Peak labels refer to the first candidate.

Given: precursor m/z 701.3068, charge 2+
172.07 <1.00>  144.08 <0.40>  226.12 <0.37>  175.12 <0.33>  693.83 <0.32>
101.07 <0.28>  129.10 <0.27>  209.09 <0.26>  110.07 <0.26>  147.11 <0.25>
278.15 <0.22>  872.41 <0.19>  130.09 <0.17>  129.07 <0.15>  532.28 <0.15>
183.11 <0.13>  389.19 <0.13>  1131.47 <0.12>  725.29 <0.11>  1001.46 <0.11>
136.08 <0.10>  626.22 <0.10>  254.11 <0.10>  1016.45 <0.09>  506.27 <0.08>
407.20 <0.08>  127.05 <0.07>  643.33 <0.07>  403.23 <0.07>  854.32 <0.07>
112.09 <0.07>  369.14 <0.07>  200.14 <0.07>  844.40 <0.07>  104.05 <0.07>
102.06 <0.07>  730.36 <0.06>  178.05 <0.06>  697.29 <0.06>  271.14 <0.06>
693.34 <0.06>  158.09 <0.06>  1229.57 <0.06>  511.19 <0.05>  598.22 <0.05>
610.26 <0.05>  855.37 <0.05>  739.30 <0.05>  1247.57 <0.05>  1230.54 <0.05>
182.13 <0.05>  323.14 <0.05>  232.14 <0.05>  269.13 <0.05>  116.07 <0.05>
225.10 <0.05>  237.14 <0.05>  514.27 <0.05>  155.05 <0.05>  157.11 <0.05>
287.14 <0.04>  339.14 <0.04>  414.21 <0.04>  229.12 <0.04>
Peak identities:
mz,ion
147.11,y1
278.15,y2
407.20,y3
506.27,y4
643.33,y5
730.36,y6
844.40,y7
1016.45,y9
1131.47,y10
1230.54,y11
172.07,b1
271.14,b2
129.10,y1-H2O
130.09,y1-NH3
389.19,y3-H2O
254.11,b2-NH3
369.14,b3-NH3
144.08,a1
225.10,internal-SH
229.12,internal-VE
237.14,internal-HV
339.14,internal-NSH
101.07,imm. Q
102.06,imm. E
104.05,imm. M
110.07,imm. H
Proposed peptide: (carb)-QVDGDNSHVEMK (0.99)
Formula: C55H88N18O23S
Theoretical neutral mass: 1400.5990 Da
Precursor mass error: +0.0 ppm
Matched intensity: 52%
From protein: Transferrin receptor protein 1 (TFRC, P02786)
Position in protein: 28-39
Protein's organism: Homo sapiens
Precursor neutral mass: 1400.599 Da

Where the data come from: Sample from Homo sapiens. Proteolytic enzyme: trypsin. Fragmented by HCD.